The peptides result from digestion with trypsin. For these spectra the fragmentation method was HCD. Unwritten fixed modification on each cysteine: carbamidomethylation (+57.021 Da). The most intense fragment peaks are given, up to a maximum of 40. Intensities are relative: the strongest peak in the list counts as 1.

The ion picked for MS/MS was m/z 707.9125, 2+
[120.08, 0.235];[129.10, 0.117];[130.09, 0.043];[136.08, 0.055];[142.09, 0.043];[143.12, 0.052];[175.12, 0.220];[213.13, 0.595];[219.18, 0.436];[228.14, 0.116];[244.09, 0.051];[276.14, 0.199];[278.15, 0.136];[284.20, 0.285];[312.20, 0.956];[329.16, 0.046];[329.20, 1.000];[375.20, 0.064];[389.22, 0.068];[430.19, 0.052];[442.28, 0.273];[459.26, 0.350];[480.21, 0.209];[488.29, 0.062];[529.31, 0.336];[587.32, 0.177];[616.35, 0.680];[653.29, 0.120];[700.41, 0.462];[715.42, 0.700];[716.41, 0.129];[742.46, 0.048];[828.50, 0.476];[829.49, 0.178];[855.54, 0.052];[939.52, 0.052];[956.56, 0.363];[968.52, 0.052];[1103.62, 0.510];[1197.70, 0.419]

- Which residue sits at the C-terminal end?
  R, that is, arginine.

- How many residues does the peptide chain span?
  13 amino acid residues.

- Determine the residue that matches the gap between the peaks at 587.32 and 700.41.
  Gap: 113.09 | Match: leucine or isoleucine (L/I) | Residue mass: 113.08

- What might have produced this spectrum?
  (+42.01)-VAVFQLVSSLPGR
Probability correct: 0.99

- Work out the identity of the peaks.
  immonium F (120.08), b1 (142.09), y1 (175.12), b2 (213.13), internal-FQ (276.14), a3 (284.20), b3 (312.20), y3 (329.20), internal-VFQ (375.20), y4 (442.28), b4 (459.26), internal-VFQL (488.29), y5 (529.31), b5 (587.32), y6 (616.35), b6 (700.41), y7 (715.42), y8 (828.50), y9 (956.56), y10 (1103.62)

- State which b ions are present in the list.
  b1, b2, b3, b4, b5 and b6.

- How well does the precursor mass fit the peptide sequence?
  The deviation from the calculated m/z of 707.9063 is +8.8 ppm.

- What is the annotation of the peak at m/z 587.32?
  That peak, m/z 587.32, is b5: the first 5 residues (VAVFQ), charge 1+.